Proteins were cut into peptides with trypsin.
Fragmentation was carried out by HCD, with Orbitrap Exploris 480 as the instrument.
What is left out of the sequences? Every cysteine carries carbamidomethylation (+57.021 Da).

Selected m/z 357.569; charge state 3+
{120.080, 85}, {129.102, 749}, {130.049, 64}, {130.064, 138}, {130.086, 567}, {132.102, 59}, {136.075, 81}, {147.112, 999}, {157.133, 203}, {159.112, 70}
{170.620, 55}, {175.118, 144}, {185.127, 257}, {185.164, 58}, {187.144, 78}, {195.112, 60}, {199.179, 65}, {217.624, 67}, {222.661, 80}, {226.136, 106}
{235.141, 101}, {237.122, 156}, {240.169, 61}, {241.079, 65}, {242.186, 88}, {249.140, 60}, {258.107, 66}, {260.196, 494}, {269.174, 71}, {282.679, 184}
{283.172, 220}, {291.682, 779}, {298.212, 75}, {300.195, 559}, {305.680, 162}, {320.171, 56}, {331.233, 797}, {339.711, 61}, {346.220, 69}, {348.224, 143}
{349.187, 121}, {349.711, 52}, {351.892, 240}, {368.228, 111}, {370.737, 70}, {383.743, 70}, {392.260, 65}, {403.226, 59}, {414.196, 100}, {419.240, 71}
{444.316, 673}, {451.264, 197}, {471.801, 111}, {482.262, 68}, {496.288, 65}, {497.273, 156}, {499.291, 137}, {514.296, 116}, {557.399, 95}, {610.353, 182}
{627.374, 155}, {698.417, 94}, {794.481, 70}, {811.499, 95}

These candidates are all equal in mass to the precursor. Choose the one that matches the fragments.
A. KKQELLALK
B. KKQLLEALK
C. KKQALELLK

Select A (KKQELLALK).

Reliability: 0.99
Labelled peaks:
b2++: 129.10
y1-NH3: 130.09
y1: 147.11
internal LA-CO: 157.13
internal LA: 185.13
y4++: 222.66
b2-NH3: 240.17
y2-H2O: 242.19
b4-NH3++: 249.14
internal QE: 258.11
y2: 260.20
internal LLA: 298.21
b5-NH3++: 305.68
y3: 331.23
precursor-NH3+++: 351.89
b3-NH3: 368.23
b6++: 370.74
y4: 444.32
y8++: 471.80
b4-H2O: 496.29
b4-NH3: 497.27
b4: 514.30
y5: 557.40
b5-NH3: 610.35
b5: 627.37
b7-NH3: 794.48
b7: 811.50